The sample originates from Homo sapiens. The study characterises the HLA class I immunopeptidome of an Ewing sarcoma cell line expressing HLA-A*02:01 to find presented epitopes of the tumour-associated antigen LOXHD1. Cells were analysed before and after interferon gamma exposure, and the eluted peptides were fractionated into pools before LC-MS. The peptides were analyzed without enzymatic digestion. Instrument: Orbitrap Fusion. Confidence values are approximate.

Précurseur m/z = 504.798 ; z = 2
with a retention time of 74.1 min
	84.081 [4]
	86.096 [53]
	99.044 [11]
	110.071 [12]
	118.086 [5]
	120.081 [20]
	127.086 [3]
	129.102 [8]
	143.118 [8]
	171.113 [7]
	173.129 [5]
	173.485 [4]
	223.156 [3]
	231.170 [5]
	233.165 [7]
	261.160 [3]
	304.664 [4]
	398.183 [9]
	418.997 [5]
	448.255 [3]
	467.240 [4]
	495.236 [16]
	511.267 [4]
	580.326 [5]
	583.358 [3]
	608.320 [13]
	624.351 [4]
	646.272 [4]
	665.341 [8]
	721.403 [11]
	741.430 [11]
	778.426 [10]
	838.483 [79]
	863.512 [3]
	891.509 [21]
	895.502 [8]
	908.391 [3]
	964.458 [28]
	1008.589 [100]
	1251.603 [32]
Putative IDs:
1. LGPPYHILV (prob. 0.99)
Modified residues: none
Elemental formula: C50H77N11O11
Explained intensity: 71%
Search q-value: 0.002
Source protein: rRNA-processing protein FCF1 homolog (FCF1, Q9Y324)
Neutral mass: 1007.581 Da
Residues whose order the peaks leave open: P4-H6
Assigned peaks:
immonium L/I 86.096
immonium H 110.071
y1 118.086
a2 143.118
b2 171.113
y2 231.170
int PYH 398.183
y8(2+) 448.255
int PPYH 495.236
int PYHI 511.267
int PPYHI 608.320
int PYHIL 624.351
b6 665.341
int PPYHIL 721.403
y6 741.430
b7 778.426
y7 838.483
a8 863.512
b8 891.509
y8 895.502
precursor 1008.589